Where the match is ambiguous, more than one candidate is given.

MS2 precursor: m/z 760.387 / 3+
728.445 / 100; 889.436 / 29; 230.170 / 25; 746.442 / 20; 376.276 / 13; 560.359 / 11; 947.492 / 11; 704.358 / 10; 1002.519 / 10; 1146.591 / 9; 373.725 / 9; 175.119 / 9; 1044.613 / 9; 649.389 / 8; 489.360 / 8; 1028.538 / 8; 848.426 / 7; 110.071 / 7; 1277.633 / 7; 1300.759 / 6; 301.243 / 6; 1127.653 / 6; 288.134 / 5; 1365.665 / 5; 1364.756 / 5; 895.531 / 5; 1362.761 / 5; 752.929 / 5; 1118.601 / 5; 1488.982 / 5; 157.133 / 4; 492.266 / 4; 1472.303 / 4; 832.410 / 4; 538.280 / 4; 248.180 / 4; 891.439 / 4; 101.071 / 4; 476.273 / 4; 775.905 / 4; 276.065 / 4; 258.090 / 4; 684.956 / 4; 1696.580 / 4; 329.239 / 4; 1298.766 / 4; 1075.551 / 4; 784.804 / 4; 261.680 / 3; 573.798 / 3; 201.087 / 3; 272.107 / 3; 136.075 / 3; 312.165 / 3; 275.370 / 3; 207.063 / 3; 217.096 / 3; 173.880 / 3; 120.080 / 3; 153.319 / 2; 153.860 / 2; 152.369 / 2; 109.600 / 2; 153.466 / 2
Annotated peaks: 889.436 y(8); 947.492 b(8); 704.358 y(6); 1002.519 y(9); 1146.591 b(10); 175.119 y(1); 848.426 b(7); 1277.633 b(11); 1118.601 a(10); 157.133 a(2); 832.410 y(7); 538.280 b(9)^2+; 101.071 immonium Q; 1075.551 b(9); 573.798 b(10)^2+; 136.075 immonium Y
Assignment: LAQYRSEVQAMLGQSAEELR
Posterior probability: 0.90
Matched intensity: 26%
Cleavages seen: 9 of 19
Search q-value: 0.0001
Protein: Apolipoprotein E (NOP53, A0ABI7Y5R7)
Position in protein: 346-365
Taxon: Felis catus
Measured neutral mass: 2278.139 Da

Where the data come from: Sample species: Felis catus. The sample: material: kidney medulla. Digestion enzyme: trypsin. The instrument was Orbitrap Fusion Lumos.